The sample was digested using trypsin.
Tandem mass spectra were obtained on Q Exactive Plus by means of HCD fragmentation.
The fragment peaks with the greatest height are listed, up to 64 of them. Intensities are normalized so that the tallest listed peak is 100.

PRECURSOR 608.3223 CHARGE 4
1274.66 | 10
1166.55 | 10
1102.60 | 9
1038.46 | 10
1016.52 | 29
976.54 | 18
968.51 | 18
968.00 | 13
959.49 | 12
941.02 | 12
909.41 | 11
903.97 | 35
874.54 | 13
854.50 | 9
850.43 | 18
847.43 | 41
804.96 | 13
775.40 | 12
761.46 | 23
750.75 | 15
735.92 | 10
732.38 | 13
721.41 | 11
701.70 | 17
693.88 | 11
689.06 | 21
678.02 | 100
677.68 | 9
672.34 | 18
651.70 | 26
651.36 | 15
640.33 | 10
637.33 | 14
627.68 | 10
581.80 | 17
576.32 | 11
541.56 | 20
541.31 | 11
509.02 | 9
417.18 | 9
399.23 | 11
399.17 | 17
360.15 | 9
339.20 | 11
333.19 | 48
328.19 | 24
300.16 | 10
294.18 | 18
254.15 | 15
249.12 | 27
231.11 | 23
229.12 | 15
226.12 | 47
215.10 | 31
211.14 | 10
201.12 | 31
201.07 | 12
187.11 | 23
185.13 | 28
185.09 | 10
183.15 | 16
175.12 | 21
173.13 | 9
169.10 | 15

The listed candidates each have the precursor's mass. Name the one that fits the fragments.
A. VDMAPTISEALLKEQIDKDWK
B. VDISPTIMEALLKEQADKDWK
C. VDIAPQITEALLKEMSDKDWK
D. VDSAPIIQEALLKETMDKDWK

VDIAPQITEALLKEMSDKDWK, labeled C.

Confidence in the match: secure
Interpreted peaks: 333.19 y2, 576.32 y4, 909.41 y7, 1038.46 y8, 1166.55 y9, 640.33 y10(2+), 732.38 y12(2+), 847.43 y14(2+), 903.97 y15(2+), 968.00 y16(2+), 1016.52 y17(2+), 678.02 y17(3+), 701.70 y18(3+), 215.10 b2, 328.19 b3, 399.23 b4, 959.49 y16-NH3(2+), 187.11 a2, 300.16 int DIA, 339.20 int PQI, 968.51 y16(2+) isotope